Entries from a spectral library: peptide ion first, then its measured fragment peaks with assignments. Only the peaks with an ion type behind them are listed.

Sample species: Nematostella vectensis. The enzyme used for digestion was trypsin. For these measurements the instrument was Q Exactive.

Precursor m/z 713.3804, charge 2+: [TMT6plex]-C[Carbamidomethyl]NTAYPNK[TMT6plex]
{"mz": 136.075, "int": 49} = Imm-Y
{"mz": 230.169, "int": 1000} = tag ion
{"mz": 362.205, "int": 107} = a1+
{"mz": 376.275, "int": 295} = y1+
{"mz": 390.200, "int": 190} = b1+
{"mz": 476.247, "int": 52} = a2+
{"mz": 490.317, "int": 58} = y2+
{"mz": 504.243, "int": 134} = b2+
{"mz": 577.294, "int": 82} = a3+
{"mz": 587.370, "int": 900} = y3+
{"mz": 605.290, "int": 176} = b3+
{"mz": 648.332, "int": 76} = a4+
{"mz": 658.315, "int": 31} = b4-H2O+
{"mz": 676.326, "int": 467} = b4+
{"mz": 750.433, "int": 227} = y4+
{"mz": 811.394, "int": 187} = a5+
{"mz": 821.464, "int": 66} = y5+
{"mz": 839.389, "int": 520} = b5+
{"mz": 922.519, "int": 65} = y6+
{"mz": 1036.557, "int": 106} = y7+
{"mz": 1050.481, "int": 61} = b7+
ID confidence: secure

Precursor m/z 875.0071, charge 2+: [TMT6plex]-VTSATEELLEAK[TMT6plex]
{"mz": 102.055, "int": 51} = Imm-E
{"mz": 230.169, "int": 1000} = tag ion
{"mz": 301.242, "int": 217} = a1+
{"mz": 329.237, "int": 275} = b1+
{"mz": 376.274, "int": 373} = y1+
{"mz": 430.284, "int": 103} = b2+
{"mz": 447.311, "int": 252} = y2+
{"mz": 517.315, "int": 80} = b3+
{"mz": 558.345, "int": 36} = y3-H2O+
{"mz": 576.353, "int": 155} = y3+
{"mz": 588.353, "int": 92} = b4+
{"mz": 689.439, "int": 69} = y4+
{"mz": 802.522, "int": 65} = y5+
{"mz": 818.439, "int": 81} = b6+
{"mz": 931.565, "int": 54} = y6+
{"mz": 947.484, "int": 133} = b7+
{"mz": 1060.568, "int": 138} = b8+
{"mz": 1161.636, "int": 52} = y8+
{"mz": 1173.649, "int": 46} = b9+
{"mz": 1232.692, "int": 36} = y9+
{"mz": 1302.696, "int": 62} = b10+
ID confidence: secure

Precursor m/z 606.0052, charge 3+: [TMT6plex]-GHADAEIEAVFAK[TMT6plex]
{"mz": 102.055, "int": 44} = Imm-E
{"mz": 120.080, "int": 93} = Imm-F
{"mz": 143.117, "int": 21} = int(AV-CO)
{"mz": 171.112, "int": 11} = int(AV)
{"mz": 173.091, "int": 12} = int(AE-CO)
{"mz": 201.086, "int": 48} = int(AE)
{"mz": 212.628, "int": 18} = b2++
{"mz": 215.138, "int": 16} = int(EI-CO)
{"mz": 225.122, "int": 10} = int(EI-H2O)
{"mz": 230.169, "int": 88} = tag ion
{"mz": 243.133, "int": 43} = int(EI)
{"mz": 314.169, "int": 38} = int(AEI)
{"mz": 376.274, "int": 197} = y1+
{"mz": 424.248, "int": 42} = b2+
{"mz": 447.311, "int": 304} = y2+
{"mz": 495.285, "int": 37} = b3+
{"mz": 594.378, "int": 395} = y3+
{"mz": 610.311, "int": 360} = b4+
{"mz": 653.354, "int": 34} = a5+
{"mz": 681.348, "int": 307} = b5+
{"mz": 693.446, "int": 100} = y4+
{"mz": 764.482, "int": 74} = y5+
{"mz": 782.396, "int": 173} = a6+
{"mz": 792.379, "int": 40} = b6-H2O+
{"mz": 810.390, "int": 1000} = b6+
{"mz": 893.524, "int": 42} = y6+
{"mz": 895.479, "int": 75} = a7+
{"mz": 905.464, "int": 21} = b7-H2O+
{"mz": 923.474, "int": 198} = b7+
{"mz": 1024.521, "int": 28} = a8+
{"mz": 1034.506, "int": 24} = b8-H2O+
{"mz": 1052.516, "int": 250} = b8+
{"mz": 1105.545, "int": 10} = b9-H2O+
{"mz": 1123.553, "int": 98} = b9+
ID confidence: secure

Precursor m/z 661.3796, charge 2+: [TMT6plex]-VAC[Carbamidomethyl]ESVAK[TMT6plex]
{"mz": 230.169, "int": 1000} = tag ion
{"mz": 232.074, "int": 24} = int(AC[Carbamidomethyl])
{"mz": 301.242, "int": 303} = a1+
{"mz": 329.237, "int": 389} = b1+
{"mz": 372.280, "int": 36} = a2+
{"mz": 376.275, "int": 288} = y1+
{"mz": 400.274, "int": 203} = b2+
{"mz": 447.311, "int": 275} = y2+
{"mz": 532.310, "int": 45} = a3+
{"mz": 546.379, "int": 79} = y3+
{"mz": 560.304, "int": 98} = b3+
{"mz": 633.411, "int": 192} = y4+
{"mz": 689.346, "int": 170} = b4+
{"mz": 748.380, "int": 36} = a5+
{"mz": 762.453, "int": 102} = y5+
{"mz": 776.377, "int": 193} = b5+
{"mz": 847.447, "int": 75} = a6+
{"mz": 857.436, "int": 35} = b6-H2O+
{"mz": 875.445, "int": 174} = b6+
{"mz": 922.482, "int": 150} = y6+
{"mz": 946.482, "int": 148} = b7+
{"mz": 993.519, "int": 385} = y7+
ID confidence: secure

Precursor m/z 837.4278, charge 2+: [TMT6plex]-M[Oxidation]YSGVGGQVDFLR
{"mz": 101.071, "int": 63} = Imm-Q
{"mz": 112.087, "int": 54} = Imm-R-NH3
{"mz": 120.080, "int": 199} = Imm-F
{"mz": 136.075, "int": 106} = Imm-Y
{"mz": 158.092, "int": 81} = y1-NH3+
{"mz": 175.118, "int": 619} = y1+
{"mz": 230.169, "int": 1000} = tag ion
{"mz": 271.175, "int": 83} = y2-NH3+
{"mz": 377.204, "int": 124} = b1+
{"mz": 418.243, "int": 80} = y3-NH3+
{"mz": 435.270, "int": 714} = y3+
{"mz": 476.270, "int": 114} = b2-CH4SO+
{"mz": 550.297, "int": 59} = y4+
{"mz": 563.301, "int": 100} = b3-CH4SO+
{"mz": 620.322, "int": 120} = b4-CH4SO+
{"mz": 719.389, "int": 228} = b5-CH4SO+
{"mz": 776.411, "int": 94} = b6-CH4SO+
{"mz": 783.382, "int": 53} = b5+
{"mz": 833.432, "int": 72} = b7-CH4SO+
{"mz": 891.464, "int": 156} = y8+
{"mz": 961.489, "int": 153} = b8-CH4SO+
{"mz": 1047.554, "int": 156} = y10+
{"mz": 1134.586, "int": 221} = y11+
{"mz": 1175.584, "int": 398} = b10-CH4SO+
{"mz": 1297.649, "int": 245} = y12+
{"mz": 1322.658, "int": 77} = b11-CH4SO+
ID confidence: secure